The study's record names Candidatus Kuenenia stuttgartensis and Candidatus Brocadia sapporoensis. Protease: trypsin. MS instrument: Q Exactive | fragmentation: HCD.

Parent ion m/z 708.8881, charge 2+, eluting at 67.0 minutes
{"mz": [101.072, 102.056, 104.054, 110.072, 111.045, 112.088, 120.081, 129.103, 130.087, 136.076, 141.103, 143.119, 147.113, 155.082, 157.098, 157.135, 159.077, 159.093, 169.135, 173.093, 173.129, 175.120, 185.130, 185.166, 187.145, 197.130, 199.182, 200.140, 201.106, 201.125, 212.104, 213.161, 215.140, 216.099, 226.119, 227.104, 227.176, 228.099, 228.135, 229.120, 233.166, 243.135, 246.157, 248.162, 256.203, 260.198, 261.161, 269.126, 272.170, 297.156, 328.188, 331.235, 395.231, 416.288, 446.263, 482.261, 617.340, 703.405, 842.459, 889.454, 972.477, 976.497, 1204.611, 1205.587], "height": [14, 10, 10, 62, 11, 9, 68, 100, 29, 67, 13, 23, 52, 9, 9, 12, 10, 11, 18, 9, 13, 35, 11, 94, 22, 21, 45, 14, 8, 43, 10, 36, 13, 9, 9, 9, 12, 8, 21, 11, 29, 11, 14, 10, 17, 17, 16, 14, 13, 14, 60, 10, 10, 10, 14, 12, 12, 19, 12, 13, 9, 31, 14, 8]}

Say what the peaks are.
147.11  y1+ +K
260.20  y2+ +I
331.24  y3+ +A
446.26  y4+ +D
703.41  y7+ +TGV
976.50  y10+ +SAD
1204.61  y12+ +DI
213.16  b2+ +LV
328.19  b3+ +D
129.10  y1-H2O+
130.09  y1-NH3+
185.17  a2+

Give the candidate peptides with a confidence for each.
LVDISADTGVDAIK
Confidence: secure

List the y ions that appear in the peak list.
y1, y2, y3, y4, y7, y10 and y12.

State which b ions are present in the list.
b2 and b3.

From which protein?
N-acetylneuraminate synthase (KsCSTR_02280, A0A6G7GK71, Kuenenia stuttgartiensis), residues 35 to 48.